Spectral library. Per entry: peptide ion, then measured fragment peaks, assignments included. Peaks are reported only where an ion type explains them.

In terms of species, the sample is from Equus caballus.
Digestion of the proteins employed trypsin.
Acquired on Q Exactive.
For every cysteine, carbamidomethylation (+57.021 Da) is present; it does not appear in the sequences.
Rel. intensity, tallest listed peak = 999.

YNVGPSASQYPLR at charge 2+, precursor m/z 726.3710
<pre>
136.076=999 imm. Y
175.120=179 y1
186.124=81 internal NV-CO
214.119=130 internal NV
256.129=121 internal PSA
261.087=133 b2-NH3
278.114=680 b2
385.255=160 y3
763.410=201 y6
834.448=152 y7
1018.530=332 y9
1075.555=506 y10
1174.621=176 y11
</pre>
Est. probability: 99%

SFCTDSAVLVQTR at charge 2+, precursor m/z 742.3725
<pre>
120.081=873 imm. F
133.043=848 imm. C(cam)
175.119=249 y1
207.113=999 a2
234.090=120 internal CT-CO
235.108=263 b2
258.145=109 internal SAV
262.085=110 internal CT
276.167=108 y2
377.112=122 internal CTD
395.139=130 b3
404.226=260 y3
503.294=356 y4
616.378=480 y5
715.445=438 y6
786.484=300 y7
873.517=402 y8
988.544=415 y9
1089.590=495 y10
1249.630=212 y11
</pre>
Est. probability: 90%

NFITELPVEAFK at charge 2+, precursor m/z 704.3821
<pre>
120.081=883 imm. F
129.102=329 y1-H2O
147.113=217 y1
169.134=254 internal PV-CO
197.129=211 internal PV
215.139=105 internal IT
231.097=173 internal TE
234.124=999 a2
262.119=487 b2
326.171=292 internal PVE
365.218=129 y3
375.203=194 b3
397.208=306 internal PVEA
494.261=168 y4
690.383=400 y6
1033.553=163 y9
</pre>
Est. probability: 99%